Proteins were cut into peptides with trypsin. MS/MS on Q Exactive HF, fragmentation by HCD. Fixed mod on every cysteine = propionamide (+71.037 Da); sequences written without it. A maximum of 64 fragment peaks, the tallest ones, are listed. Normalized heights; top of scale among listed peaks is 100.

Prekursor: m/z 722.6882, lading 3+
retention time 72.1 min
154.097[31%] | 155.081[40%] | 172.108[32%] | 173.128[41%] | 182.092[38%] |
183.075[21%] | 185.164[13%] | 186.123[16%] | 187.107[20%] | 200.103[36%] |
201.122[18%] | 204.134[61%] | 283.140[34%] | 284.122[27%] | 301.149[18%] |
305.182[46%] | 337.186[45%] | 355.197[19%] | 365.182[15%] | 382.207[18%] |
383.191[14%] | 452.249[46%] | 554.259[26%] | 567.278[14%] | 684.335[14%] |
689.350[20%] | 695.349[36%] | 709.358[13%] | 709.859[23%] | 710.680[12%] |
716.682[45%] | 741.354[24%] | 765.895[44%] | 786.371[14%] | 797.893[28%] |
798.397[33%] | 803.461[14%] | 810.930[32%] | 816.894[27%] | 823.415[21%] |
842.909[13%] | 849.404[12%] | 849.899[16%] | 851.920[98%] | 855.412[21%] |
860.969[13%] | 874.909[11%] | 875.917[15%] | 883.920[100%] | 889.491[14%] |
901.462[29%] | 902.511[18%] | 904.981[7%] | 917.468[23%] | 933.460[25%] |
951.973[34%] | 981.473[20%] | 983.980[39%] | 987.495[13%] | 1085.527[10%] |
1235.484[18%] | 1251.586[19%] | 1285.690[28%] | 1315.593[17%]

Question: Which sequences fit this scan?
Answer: QATVGDINTERPGM[Oxidation]LDFTGK, probability 99%

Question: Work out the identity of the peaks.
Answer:
204.13	y2
305.18	y3
452.25	y4
567.28	y5
981.47	y9
684.34	y12 2+
741.35	y13 2+
797.89	y14 2+
855.41	y15 2+
883.92	y16 2+
933.46	y17 2+
983.98	y18 2+
200.10	b2
301.15	b3
186.12	y2-H2O
187.11	y2-NH3
917.47	y9-CH4SO
709.36	y13-CH4SO 2+
765.90	y14-CH4SO 2+
823.42	y15-CH4SO 2+
851.92	y16-CH4SO 2+
874.91	y16-H2O 2+
901.46	y17-CH4SO 2+
182.09	b2-H2O
183.08	b2-NH3
283.14	b3-H2O
284.12	b3-NH3
382.21	b4-H2O
383.19	b4-NH3
554.26	b6-H2O
849.40	b16-NH3 2+
172.11	a2
716.68	precursor-H2O 3+
155.08	int PG
173.13	int TV-CO
201.12	int TV
709.86	y13-CH4SO 2+ iso1
798.40	y14 2+ iso1
849.90	b16-NH3 2+ iso1

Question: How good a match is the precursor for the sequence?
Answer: The error is +0.2 ppm relative to the theoretical m/z of 722.6880.

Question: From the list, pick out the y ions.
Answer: y2, y3, y4, y5, y9, y12, y13, y14, y15, y16, y17 and y18.

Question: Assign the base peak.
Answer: What appears at m/z 883.920 is y16 2+, namely the last 16 residues (GDINTERPGMLDFTGK), charge 2+.

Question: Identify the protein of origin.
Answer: Acyl-CoA-binding protein (DBI, P07108), residues 34 to 53.